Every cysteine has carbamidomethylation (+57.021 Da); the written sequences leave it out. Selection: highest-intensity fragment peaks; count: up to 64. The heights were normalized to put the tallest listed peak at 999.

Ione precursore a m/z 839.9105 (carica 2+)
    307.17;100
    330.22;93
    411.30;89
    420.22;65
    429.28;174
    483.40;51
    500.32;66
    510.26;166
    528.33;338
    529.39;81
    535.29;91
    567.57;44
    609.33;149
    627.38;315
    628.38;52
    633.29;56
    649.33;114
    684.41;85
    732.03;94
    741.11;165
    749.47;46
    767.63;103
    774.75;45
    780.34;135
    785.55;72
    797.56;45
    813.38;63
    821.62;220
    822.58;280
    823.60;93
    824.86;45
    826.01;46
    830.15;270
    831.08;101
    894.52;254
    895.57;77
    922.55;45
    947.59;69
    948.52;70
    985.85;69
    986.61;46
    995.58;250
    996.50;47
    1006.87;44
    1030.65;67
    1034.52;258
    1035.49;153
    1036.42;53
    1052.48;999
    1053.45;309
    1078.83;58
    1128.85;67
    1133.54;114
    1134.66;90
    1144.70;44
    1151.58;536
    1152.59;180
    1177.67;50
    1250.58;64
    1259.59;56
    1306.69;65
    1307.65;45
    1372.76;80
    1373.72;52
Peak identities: 307.17 y2+ +CK, 420.22 y3+ +I, 535.29 y4+ +D, 649.33 y5+ +N, 780.34 y6+ +M, 894.52 y7+ +N, 995.58 y8+ +T, 1052.48 y9+ +G, 1151.58 y10+ +V, 1250.58 y11+ +V, 741.11 y13++ +TE, 429.28 b4+, 528.33 b5+ +V, 627.38 b6+ +V, 684.41 b7+ +G, 785.55 b8+ +T, 1030.65 b10+ +NM, 1144.70 b11+ +N, 1259.59 b12+ +D, 1372.76 b13+ +I, 1034.52 y9-H2O+, 1133.54 y10-H2O+, 732.03 y13-H2O++, 411.30 b4-H2O+, 510.26 b5-H2O+, 609.33 b6-H2O+, 500.32 a5+, 529.39 b5+ isotope, 628.38 b6+ isotope, 895.57 y7+ isotope, 996.50 y8+ isotope, 1053.45 y9+ isotope, 1134.66 y10-H2O+ isotope, 1152.59 y10+ isotope, 1373.72 b13+ isotope
Plausible peptides:
#1 VVTEVVGTNMNDICK (near certain, 99%)
Modifications: only the fixed ones
Share of listed intensity explained: 71%
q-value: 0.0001
Observed mass: 1677.806 Da

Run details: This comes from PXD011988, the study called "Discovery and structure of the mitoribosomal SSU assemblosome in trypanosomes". Sample origin: Trypanosoma brucei brucei TREU927. Sample conditions: strain: TREU927; material: affinity-purified mitoribosomal small subunit assembly intermediate. Digestion: trypsin. The measurements were made on LTQ Orbitrap Elite. The fragment scans are low resolution (about ±0.5 m/z).